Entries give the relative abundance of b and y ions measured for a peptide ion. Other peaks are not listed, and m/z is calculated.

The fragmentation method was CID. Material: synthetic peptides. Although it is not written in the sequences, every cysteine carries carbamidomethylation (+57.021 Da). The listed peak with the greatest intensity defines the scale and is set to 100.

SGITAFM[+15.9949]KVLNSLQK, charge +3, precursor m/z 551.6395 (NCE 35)
```text
238.147; 1 = y4++
258.145; 6 = b3
275.171; 1 = y2
295.169; 1 = y5++
351.711; 2 = y6++
359.193; 4 = b4
388.255; 1 = y3
401.245; 1 = y7++
426.718; 2 = b8++
430.230; 4 = b5
465.293; 1 = y8++
475.287; 3 = y4
476.252; 9 = b9++
532.794; 12 = b10++
538.810; 3 = y9++
577.298; 1 = b6
589.330; 16 = y5
612.344; 15 = y10++
647.863; 26 = y11++
689.874; 4 = b13++
698.387; 100 = y12++
702.414; 18 = y6
724.333; 1 = b7
753.903; 4 = b14++
754.929; 14 = y13++
783.440; 3 = y14++
801.483; 1 = y7
852.428; 2 = b8
929.578; 1 = y8
951.497; 2 = b9
1064.581; 1 = b10
1178.624; 1 = b11
1378.740; 1 = b13
```

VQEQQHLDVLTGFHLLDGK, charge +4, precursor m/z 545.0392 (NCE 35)
```text
160.084; 1 = y3++
204.134; 18 = y2
228.134; 11 = b2
277.157; 1 = y7+++
319.161; 2 = y3
329.847; 1 = y9+++
357.177; 2 = b3
367.541; 1 = y10+++
375.680; 3 = b6++
400.564; 1 = y11+++
415.232; 1 = y7++
432.222; 5 = b7++
432.245; 5 = y4
443.743; 1 = y8++
476.601; 1 = y13+++
485.235; 1 = b4
489.736; 4 = b8++
494.267; 3 = y9++
550.809; 1 = y10++
564.974; 2 = y15+++
582.637; 4 = b15+++
595.812; 4 = b10++
600.343; 4 = y11++
607.660; 7 = y16+++
613.294; 1 = b5
620.332; 2 = b16+++
646.336; 6 = b11++
650.674; 100 = y17+++
657.856; 6 = y12++
658.674; 52 = b17+++
674.846; 1 = b12++
677.681; 2 = b18+++
682.388; 5 = y6
714.398; 4 = y13++
748.381; 1 = b13++
750.353; 1 = b6
782.928; 1 = y14++
816.910; 1 = b14++
829.457; 1 = y7
846.957; 1 = y15++
863.437; 1 = b7
886.478; 1 = y8
929.994; 4 = b16++
978.464; 1 = b8
987.508; 1 = b17++
987.526; 1 = y9
1077.532; 1 = b9
1100.610; 1 = y10
1190.616; 1 = b10
1199.678; 1 = y11
1348.686; 1 = b12
```

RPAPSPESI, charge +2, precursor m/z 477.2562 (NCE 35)
```text
219.134; 43 = y2
254.161; 34 = b2
255.145; 4 = b5++
303.672; 1 = b6++
325.198; 14 = b3
348.177; 1 = y3
368.193; 9 = b7++
411.709; 100 = b8++
422.251; 4 = b4
445.229; 77 = y4
509.283; 51 = b5
532.261; 2 = y5
606.336; 1 = b6
629.314; 11 = y6
700.351; 24 = y7
735.378; 85 = b7
797.404; 1 = y8
822.410; 40 = b8
```

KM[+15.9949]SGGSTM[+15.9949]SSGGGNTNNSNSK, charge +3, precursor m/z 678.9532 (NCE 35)
```text
234.145; 6 = y2
348.188; 5 = y3
363.170; 2 = b3
382.680; 5 = y7++
420.191; 4 = b4
435.220; 17 = y4
439.702; 3 = y8++
450.184; 6 = b9++
468.212; 10 = y9++
477.213; 1 = b5
493.700; 5 = b10++
496.723; 15 = y10++
522.210; 10 = b11++
525.234; 23 = y11++
549.263; 11 = y5
550.721; 13 = b12++
568.750; 13 = y12++
612.266; 14 = y13++
663.306; 100 = y6
665.292; 7 = b7
685.784; 4 = y14++
686.777; 5 = b15++
743.798; 11 = b16++
764.353; 17 = y7
800.820; 15 = b17++
808.334; 2 = y17++
812.328; 3 = b8
836.845; 4 = y18++
844.336; 4 = b18++
878.396; 10 = y8
899.360; 6 = b9
901.357; 13 = b19++
935.418; 23 = y9
944.873; 8 = b20++
986.392; 9 = b10
992.439; 12 = y10
1043.413; 6 = b11
1049.461; 27 = y11
1100.435; 4 = b12
1136.493; 3 = y12
1157.456; 6 = b13
1271.499; 1 = b14
```

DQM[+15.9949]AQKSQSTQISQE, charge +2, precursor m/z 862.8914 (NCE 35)
```text
244.093; 2 = b2
276.119; 8 = y2
363.151; 35 = y3
391.128; 9 = b3
462.165; 7 = b4
467.208; 1 = b8++
476.235; 50 = y4
561.248; 1 = b10++
568.283; 1 = y10++
590.224; 20 = b5
604.294; 11 = y5
625.278; 5 = b11++
632.312; 1 = y11++
667.831; 6 = y12++
681.820; 16 = b12++
705.341; 14 = y6
718.319; 19 = b6
725.336; 9 = b13++
741.349; 12 = y13++
789.365; 56 = b14++
792.373; 48 = y7
805.351; 20 = b7
805.378; 20 = y14++
920.432; 8 = y8
933.409; 42 = b8
1007.464; 36 = y9
1020.441; 19 = b9
1121.489; 21 = b10
1135.559; 32 = y10
1249.548; 100 = b11
1263.618; 13 = y11
1334.655; 11 = y12
1362.632; 92 = b12
1449.664; 20 = b13
1481.690; 1 = y13
```

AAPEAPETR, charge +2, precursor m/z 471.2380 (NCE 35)
```text
143.081; 1 = b2
175.119; 1 = y1
240.134; 1 = b3
276.167; 1 = y2
351.674; 1 = y6++
369.177; 1 = b4
400.201; 100 = y7++
405.209; 1 = y3
435.719; 1 = y8++
440.214; 3 = b5
502.262; 3 = y4
537.267; 1 = b6
573.299; 2 = y5
666.309; 1 = b7
702.342; 1 = y6
767.357; 1 = b8
799.394; 2 = y7
870.432; 1 = y8
```

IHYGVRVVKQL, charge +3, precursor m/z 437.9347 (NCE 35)
```text
126.079; 1 = b2++
132.102; 1 = y1
194.631; 1 = y3++
207.610; 1 = b3++
236.121; 1 = b4++
244.166; 1 = y4++
251.150; 21 = b2
260.160; 2 = y2
285.655; 1 = b5++
293.700; 1 = y5++
363.706; 1 = b6++
371.750; 1 = y6++
413.240; 1 = b7++
414.214; 4 = b3
421.285; 1 = y7++
449.795; 9 = y8++
462.774; 4 = b8++
471.235; 2 = b4
487.324; 1 = y4
531.327; 100 = y9++
570.303; 1 = b5
586.392; 1 = y5
590.851; 6 = b10++
599.856; 16 = y10++
726.405; 1 = b6
742.493; 1 = y6
825.473; 1 = b7
841.562; 1 = y7
898.583; 1 = y8
924.541; 1 = b8
1052.636; 1 = b9
1061.647; 1 = y9
```

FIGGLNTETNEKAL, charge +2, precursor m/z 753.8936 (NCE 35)
```text
261.160; 10 = b2
318.181; 3 = b3
331.234; 13 = y3
375.203; 10 = b4
453.232; 3 = y8++
460.277; 20 = y4
488.287; 11 = b5
510.254; 3 = y9++
574.320; 15 = y5
595.307; 2 = y11++
602.330; 13 = b6
623.817; 59 = y12++
652.828; 8 = b12++
675.367; 32 = y6
680.359; 23 = y13++
688.346; 100 = b13++
703.377; 10 = b7
804.410; 20 = y7
832.420; 15 = b8
905.457; 25 = y8
933.468; 8 = b9
1019.500; 50 = y9
1047.510; 7 = b10
1132.584; 8 = y10
1176.553; 27 = b11
1189.606; 11 = y11
1246.627; 77 = y12
1304.648; 12 = b12
1359.711; 2 = y13
1375.685; 1 = b13
```

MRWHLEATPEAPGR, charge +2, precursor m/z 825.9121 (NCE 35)
```text
232.140; 1 = y2
288.149; 13 = b2
329.193; 14 = y3
364.190; 5 = y7++
399.709; 5 = y8++
400.230; 86 = y4
464.230; 4 = y9++
474.228; 10 = b3
513.253; 20 = b8++
529.273; 19 = y5
589.302; 11 = y11++
611.287; 17 = b4
626.301; 54 = b10++
626.326; 54 = y6
661.819; 28 = b11++
682.341; 20 = y12++
710.346; 28 = b12++
724.371; 56 = b5
727.373; 49 = y7
738.856; 14 = b13++
760.392; 38 = y13++
798.410; 96 = y8
853.414; 37 = b6
924.451; 5 = b7
927.453; 23 = y9
1025.499; 24 = b8
1040.537; 38 = y10
1122.551; 1 = b9
1177.596; 22 = y11
1251.594; 100 = b10
1322.631; 25 = b11
1363.675; 32 = y12
1419.684; 3 = b12
1476.705; 18 = b13
```

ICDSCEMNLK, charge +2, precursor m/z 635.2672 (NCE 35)
```text
260.197; 4 = y2
274.122; 21 = b2
374.240; 11 = y3
389.149; 9 = b3
397.680; 1 = y6++
441.196; 2 = y7++
476.181; 4 = b4
505.280; 13 = y4
578.725; 61 = y9++
765.254; 6 = b6
794.354; 13 = y6
881.386; 23 = y7
896.295; 8 = b7
996.412; 100 = y8
1010.338; 7 = b8
1123.422; 7 = b9
1156.443; 10 = y9
```